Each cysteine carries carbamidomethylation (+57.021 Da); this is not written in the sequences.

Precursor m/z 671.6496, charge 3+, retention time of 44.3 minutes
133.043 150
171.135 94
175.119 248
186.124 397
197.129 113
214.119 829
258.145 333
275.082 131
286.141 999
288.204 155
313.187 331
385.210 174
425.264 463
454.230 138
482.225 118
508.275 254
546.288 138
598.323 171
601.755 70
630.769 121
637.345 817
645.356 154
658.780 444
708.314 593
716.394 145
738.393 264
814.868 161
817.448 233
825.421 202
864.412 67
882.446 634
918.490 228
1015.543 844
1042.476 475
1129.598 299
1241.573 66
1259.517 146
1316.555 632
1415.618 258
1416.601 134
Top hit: DGLVNVVGGCCGSTPDHIR
Confidence in the match: 99%
Alternative assignments: none close
Modifications: only the fixed ones | Formula: C81H133N27O29S2 | Theoretical neutral mass: 2011.9204 Da | Mass error: +3.3 ppm | Explained intensity: 75% | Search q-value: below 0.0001
Fragment ions:
133.043 150 imm(C(cam))
171.135 94 ?
175.119 248 y1
186.124 397 internal-VN-CO
197.129 113 ?
214.119 829 internal-VN
258.145 333 a3
275.082 131 internal-GGC
286.141 999 b3
288.204 155 y2
313.187 331 internal-VNV
385.210 174 b4
425.264 463 y3
454.230 138 ?
482.225 118 b5-NH3
508.275 254 ?
546.288 138 ?
598.323 171 b6
601.755 70 y10(2+)
630.769 121 ?
637.345 817 y5
645.356 154 ?
658.780 444 y12(2+)
708.314 593 y13(2+)
716.394 145 ?
738.393 264 y6
814.868 161 y15(2+)
817.448 233 ?
825.421 202 y7
864.412 67 y16(2+)
882.446 634 y8
918.490 228 ?
1015.543 844 ?
1042.476 475 y9
1129.598 299 ?
1241.573 66 ?
1259.517 146 ?
1316.555 632 y12
1415.618 258 y13
1416.601 134 ?
Another precursor seems to contribute: ITNPTTAVLEER/2 at m/z 672.36, with y4 546.288, y5 645.356, y6 716.394, y7 817.448, y8 918.490, y9 1015.543

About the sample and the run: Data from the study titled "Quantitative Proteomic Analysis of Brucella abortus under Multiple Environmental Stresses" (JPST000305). Source species: Brucella abortus. enzyme=trypsin. Acquired on Q Exactive.